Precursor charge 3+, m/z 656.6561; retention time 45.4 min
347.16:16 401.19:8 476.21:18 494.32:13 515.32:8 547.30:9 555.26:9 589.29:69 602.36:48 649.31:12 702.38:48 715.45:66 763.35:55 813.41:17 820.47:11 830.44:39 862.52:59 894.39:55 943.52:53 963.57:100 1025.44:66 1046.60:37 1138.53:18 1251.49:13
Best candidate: AHPD[Dehydrated]VFNMMLQILEDGR (fair)
Precursor neutral mass: 1966.946 Da
Ion assignments: y4 = 476.21 | PD[Dehydrated]VFN internal = 555.26 | y5 = 589.29 | b6 = 649.31 | y6 = 702.38 | b7 = 763.35 | y7-NH3 = 813.41 | y7 = 830.44 | b8 = 894.39 | y8 = 943.52 | b9 = 1025.44 | b10 = 1138.53

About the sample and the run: The sample material stems from Arabidopsis thaliana. In vivo substrate trapping of the chloroplast chaperone CLPC1 in Arabidopsis thaliana. Rosette leaf extracts from plants expressing STREPII-tagged CLPC1 wild type or a Walker B trap mutant were affinity purified and analysed by gel-slice LC-MS/MS to find enriched interactors. Experimental condition: material: rosette leaf, StrepTactin affinity eluate. Proteolysis: trypsin. Recorded on Q Exactive.